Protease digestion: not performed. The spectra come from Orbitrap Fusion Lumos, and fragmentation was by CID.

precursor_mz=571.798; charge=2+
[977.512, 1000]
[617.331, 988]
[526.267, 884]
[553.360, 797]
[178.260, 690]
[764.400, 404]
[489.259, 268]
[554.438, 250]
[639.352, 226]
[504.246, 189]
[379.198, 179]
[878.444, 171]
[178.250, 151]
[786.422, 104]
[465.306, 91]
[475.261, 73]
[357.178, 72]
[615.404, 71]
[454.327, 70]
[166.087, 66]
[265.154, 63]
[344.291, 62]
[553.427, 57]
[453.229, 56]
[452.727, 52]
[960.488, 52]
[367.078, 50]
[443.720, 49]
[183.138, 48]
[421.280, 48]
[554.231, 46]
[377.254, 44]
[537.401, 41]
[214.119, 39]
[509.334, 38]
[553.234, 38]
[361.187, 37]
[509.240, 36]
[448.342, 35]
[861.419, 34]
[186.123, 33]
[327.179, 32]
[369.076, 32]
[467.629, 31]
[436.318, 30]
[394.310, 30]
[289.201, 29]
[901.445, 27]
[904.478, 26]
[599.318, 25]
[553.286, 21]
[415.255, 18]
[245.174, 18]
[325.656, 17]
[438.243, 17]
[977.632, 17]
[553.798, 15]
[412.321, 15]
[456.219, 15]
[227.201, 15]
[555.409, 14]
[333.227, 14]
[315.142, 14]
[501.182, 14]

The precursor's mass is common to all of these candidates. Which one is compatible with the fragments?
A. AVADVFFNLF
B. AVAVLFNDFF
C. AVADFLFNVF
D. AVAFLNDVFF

Answer: C
Count of matched b and y ions: 5 for A, 3 for B, 13 for C and 3 for D.

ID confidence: almost certain, 99%
Fragment matches: 977.512: b9, 617.331: b6, 526.267: y4, 764.400: b7, 639.352: y5, 504.246: b5, 379.198: y3, 878.444: b8, 786.422: y6, 357.178: b4, 166.087: y1, 265.154: y2, 960.488: b9-NH3, 214.119: internal NV, 361.187: y3-H2O, 509.240: y4-NH3, 861.419: b8-NH3, 186.123: internal NV-CO, 901.445: y7, 599.318: b6-H2O